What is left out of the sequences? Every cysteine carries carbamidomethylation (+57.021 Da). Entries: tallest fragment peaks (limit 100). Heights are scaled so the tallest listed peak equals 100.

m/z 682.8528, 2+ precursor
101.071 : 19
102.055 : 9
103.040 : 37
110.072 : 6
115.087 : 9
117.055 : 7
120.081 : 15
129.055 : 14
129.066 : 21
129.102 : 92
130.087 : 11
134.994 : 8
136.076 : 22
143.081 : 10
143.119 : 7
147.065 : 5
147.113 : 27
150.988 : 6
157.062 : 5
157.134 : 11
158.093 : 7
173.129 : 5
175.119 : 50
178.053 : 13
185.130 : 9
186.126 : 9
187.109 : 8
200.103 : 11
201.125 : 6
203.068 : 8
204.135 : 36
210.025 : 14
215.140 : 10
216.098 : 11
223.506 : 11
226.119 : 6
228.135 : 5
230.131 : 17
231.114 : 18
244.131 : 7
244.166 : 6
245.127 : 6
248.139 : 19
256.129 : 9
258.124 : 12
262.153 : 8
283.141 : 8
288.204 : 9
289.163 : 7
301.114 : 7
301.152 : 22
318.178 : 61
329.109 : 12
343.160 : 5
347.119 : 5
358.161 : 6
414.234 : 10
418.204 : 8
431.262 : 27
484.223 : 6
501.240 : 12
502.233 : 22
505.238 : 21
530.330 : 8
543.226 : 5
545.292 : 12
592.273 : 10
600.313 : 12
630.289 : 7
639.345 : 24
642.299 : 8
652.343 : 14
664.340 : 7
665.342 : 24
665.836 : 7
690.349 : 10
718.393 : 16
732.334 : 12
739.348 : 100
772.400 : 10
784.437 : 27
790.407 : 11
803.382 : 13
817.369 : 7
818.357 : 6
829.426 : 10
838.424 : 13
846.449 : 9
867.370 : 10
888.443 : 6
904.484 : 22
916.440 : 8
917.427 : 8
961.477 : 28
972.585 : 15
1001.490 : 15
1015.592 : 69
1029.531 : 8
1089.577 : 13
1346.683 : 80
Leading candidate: QFKDQGMVINGK (99%)
Modified residues: none
Elemental formula: C59H97N17O18S
Calculated mass: 1363.6918 Da
Error: -0.6 ppm
Cleavages seen: 9 of 11
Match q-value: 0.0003
Protein's organism: Saccharomyces cerevisiae
Measured neutral mass: 1363.691 Da
Ion assignments:
129.102 → y1-H2O
318.178 → y3
204.135 → y2
961.477 → y9
147.113 → y1
431.262 → y4
301.152 → y3-NH3
502.233 → b4-NH3
101.071 → a1
248.139 → a2
718.393 → y7
120.081 → imm(F)
1089.577 → y10
545.292 → y10^2
258.124 → b2-H2O
130.087 → y1-NH3
414.234 → y4-NH3
829.426 → y8-NH3
186.126 → y2-H2O
846.449 → y8
530.330 → y5
917.427 → b8-NH3
187.109 → y2-NH3
916.440 → b8-H2O
630.289 → b5-NH3
817.369 → b7-H2O
301.114 → internal DQG
818.357 → b7-NH3

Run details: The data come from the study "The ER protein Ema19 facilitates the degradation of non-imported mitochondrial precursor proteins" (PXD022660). Species in the dataset: Chlamydomonas reinhardtii and Saccharomyces cerevisiae. Sample conditions: material: cell lysate; medium: full medium with 2% glucose; extract: GFP-Trap co-immunoprecipitation, on-bead tryptic digest. Proteins were subjected to digestion with trypsin. The spectra were recorded on Q Exactive HF. The peak lists were processed by MaxQuant, which moves fragments of known charge to their 1+ m/z.